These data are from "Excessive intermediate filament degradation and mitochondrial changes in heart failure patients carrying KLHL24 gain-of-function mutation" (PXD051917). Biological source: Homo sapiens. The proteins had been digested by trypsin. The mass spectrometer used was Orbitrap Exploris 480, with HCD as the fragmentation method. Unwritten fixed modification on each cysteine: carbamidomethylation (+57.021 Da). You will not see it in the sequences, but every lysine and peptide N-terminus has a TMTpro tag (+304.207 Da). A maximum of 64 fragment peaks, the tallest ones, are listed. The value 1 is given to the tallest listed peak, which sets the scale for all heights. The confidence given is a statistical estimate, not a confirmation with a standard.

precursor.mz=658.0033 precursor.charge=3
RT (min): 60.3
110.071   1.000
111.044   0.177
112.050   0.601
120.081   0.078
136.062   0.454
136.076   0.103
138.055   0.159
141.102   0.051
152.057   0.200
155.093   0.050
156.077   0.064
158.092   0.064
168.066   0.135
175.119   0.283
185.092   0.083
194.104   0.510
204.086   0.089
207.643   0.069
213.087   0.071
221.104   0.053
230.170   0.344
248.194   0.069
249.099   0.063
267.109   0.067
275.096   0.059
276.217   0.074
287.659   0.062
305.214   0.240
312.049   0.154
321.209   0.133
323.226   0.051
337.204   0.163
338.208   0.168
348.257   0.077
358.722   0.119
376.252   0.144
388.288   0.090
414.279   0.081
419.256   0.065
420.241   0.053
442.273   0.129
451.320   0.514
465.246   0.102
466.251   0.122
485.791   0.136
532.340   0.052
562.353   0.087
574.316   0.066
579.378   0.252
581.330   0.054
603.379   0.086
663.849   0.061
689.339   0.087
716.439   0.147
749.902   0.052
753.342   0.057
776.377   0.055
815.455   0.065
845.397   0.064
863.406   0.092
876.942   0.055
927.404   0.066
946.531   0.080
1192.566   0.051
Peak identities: 451.320 = y1, 579.378 = y2, 716.439 = y3, 358.722 = y3^2, 946.531 = y5, 376.252 = b1, 753.342 = b4, 927.404 = b6, 562.353 = y2-NH3, 574.316 = b3-CH4SO, 689.339 = b4-CH4SO, 776.377 = b5-CH4SO, 863.406 = b6-CH4SO, 1192.566 = b9-CH4SO, 348.257 = a1, 110.071 = H immonium, 305.214 = intact tag
Best match: AM(ox)DDSSVTEHQK [confident]
Molecular formula: C69[13C]14H136N18[15N]4O30S; Calculated monoisotopic mass: 1970.9865 Da; Matched intensity: 34%; Bond coverage: 7 of 11; Species: Homo sapiens; Residues the ladder does not order: M2-D4, T8-E9